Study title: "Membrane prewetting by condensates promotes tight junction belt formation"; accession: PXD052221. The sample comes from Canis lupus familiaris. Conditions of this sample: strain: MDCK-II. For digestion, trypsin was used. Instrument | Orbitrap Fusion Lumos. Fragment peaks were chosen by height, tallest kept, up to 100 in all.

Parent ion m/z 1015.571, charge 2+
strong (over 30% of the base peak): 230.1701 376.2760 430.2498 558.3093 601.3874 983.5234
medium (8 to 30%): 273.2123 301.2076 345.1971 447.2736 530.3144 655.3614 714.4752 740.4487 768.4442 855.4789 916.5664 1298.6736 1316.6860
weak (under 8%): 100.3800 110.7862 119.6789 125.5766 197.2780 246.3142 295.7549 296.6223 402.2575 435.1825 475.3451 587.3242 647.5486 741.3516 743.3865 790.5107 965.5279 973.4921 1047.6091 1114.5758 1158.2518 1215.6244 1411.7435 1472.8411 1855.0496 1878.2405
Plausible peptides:
* (tmt)-AEQPISQMTTLPQK(tmt), probability 99%
Modifications: a TMT 6/10/11-plex tag on the N-terminus and a TMT 6/10/11-plex tag on K14; Molecular formula: C83[13C]8H154N20[15N]2O27S; Calculated monoisotopic mass: 2029.1284 Da; Share of listed intensity explained: 72%; Cleavages seen: 12 of 13; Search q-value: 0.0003; Source protein: Prostacyclin synthase (PTGIS, A0A8I3PJM8); Species: Canis lupus; Measured neutral mass: 2029.127 Da; Order not shown by the fragments: P12-Q13
Annotated peaks: cleaved tag 230.1701 | a1 273.2123 | b1 301.2076 | y1 376.2760 | a2 402.2575 | b2 430.2498 | a3 530.3144 | b3 558.3093 | y3 601.3874 | b4 655.3614 | y4 714.4752 | a5 740.4487 | b5 768.4442 | b6 855.4789 | y6 916.5664 | b7-H2O 965.5279 | y7 1047.6091 | b8 1114.5758 | b9 1215.6244 | b10-H2O 1298.6736 | b11-H2O 1411.7435 | y11 1472.8411